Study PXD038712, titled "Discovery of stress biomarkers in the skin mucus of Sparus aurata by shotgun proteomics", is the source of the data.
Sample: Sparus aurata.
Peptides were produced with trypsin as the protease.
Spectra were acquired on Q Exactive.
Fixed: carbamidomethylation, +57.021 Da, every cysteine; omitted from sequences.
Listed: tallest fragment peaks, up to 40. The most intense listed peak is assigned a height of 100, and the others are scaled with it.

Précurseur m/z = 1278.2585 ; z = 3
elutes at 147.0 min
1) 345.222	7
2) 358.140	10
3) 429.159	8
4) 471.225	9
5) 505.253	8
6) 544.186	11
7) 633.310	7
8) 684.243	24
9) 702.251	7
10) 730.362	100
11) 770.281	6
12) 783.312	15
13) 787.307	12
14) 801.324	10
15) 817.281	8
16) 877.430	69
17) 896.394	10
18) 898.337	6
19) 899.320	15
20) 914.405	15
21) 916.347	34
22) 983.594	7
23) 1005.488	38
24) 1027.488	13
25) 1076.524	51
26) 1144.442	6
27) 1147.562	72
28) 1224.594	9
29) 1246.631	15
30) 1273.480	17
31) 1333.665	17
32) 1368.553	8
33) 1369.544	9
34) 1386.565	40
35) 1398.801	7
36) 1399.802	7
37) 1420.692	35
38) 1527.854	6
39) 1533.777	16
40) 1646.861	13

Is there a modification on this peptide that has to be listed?
No, none.

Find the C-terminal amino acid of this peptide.
The residue is arginine (R).

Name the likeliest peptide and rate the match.
VAEDENEEPMEIPSEDDGTVLLSSVAAQFPGACGLR, very strong

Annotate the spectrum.
y3+ at 345.222 | int. EPM at 358.140 | int. PSED at 429.159 | int. PMEI at 471.225 | y4+ at 505.253 | int. PSEDD at 544.186 | y6+ at 633.310 | y7+ at 730.362 | b7-NH3+ at 770.281 | b7+ at 787.307 | y8+ at 877.430 | b8-H2O+ at 898.337 | b8-NH3+ at 899.320 | b8+ at 916.347 | y9+ at 1005.488 | y10+ at 1076.524 | b10+ at 1144.442 | y11+ at 1147.562 | y12+ at 1246.631 | b11+ at 1273.480 | y13+ at 1333.665 | b12-H2O+ at 1368.553 | b12-NH3+ at 1369.544 | b12+ at 1386.565 | y14+ at 1420.692 | y15+ at 1533.777 | y16+ at 1646.861

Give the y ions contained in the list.
y3, y4, y6, y7, y8, y9, y10, y11, y12, y13, y14, y15 and y16.

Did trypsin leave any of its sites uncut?
None were missed.